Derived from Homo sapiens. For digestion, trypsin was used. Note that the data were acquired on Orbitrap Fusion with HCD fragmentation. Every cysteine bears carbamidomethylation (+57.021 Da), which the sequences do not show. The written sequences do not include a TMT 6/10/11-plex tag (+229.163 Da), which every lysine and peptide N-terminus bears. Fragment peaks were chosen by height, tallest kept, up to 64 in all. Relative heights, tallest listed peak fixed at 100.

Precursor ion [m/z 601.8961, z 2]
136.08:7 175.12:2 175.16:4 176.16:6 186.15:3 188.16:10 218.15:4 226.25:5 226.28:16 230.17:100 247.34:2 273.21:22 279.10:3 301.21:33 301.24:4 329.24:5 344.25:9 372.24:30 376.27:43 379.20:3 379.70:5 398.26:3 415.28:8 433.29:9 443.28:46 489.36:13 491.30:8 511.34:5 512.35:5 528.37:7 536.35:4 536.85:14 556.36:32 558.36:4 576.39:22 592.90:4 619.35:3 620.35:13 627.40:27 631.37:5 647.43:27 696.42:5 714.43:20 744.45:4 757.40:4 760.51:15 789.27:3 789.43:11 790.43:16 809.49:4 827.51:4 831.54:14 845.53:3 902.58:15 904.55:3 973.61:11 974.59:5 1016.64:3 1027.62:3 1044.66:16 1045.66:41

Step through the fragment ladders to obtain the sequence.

The precursor appears at m/z 601.8961 with charge 2+; its neutral mass is 1201.778 Da.

y series, reading in from the C-terminus, initial value water plus a proton (19.018):
y1 376.27: +357.25 = K(+229.16)
y2 489.36: +113.09 = L/I
y3 576.39: +87.03 = S
y4 647.43: +71.04 = A
y5 760.51: +113.08 = L/I
y6 831.54: +71.03 = A
y7 902.58: +71.04 = A
Step from the last y ion to MH+: 300.20 = A with the terminal +229.16

From a start of one proton (1.007), the b ions read from the N-terminal end:
b1 301.21: +300.20 = A with the terminal +229.16
b2 372.24: +71.03 = A
b3 443.28: +71.04 = A
b4 556.36: +113.08 = L/I
b5 627.40: +71.04 = A
b6 714.43: +87.03 = S
b7 827.51: +113.08 = L/I
From the final b ion to the full peptide (MH+, water subtracted): 357.26 = K(+229.16)

Assigned peptide AAALASLK, theoretical mass 1201.780 Da. Caveat: nothing in these steps tells L from I.

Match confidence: 0.99
Fragment annotation:
230.17	intact tag
273.21	a1
301.21	b1
344.25	a2
372.24	b2
376.27	y1
415.28	a3
443.28	b3
489.36	y2
528.37	a4
556.36	b4
576.39	y3
627.40	b5
647.43	y4
696.42	b6-H2O
714.43	b6
760.51	y5
827.51	b7
831.54	y6
902.58	y7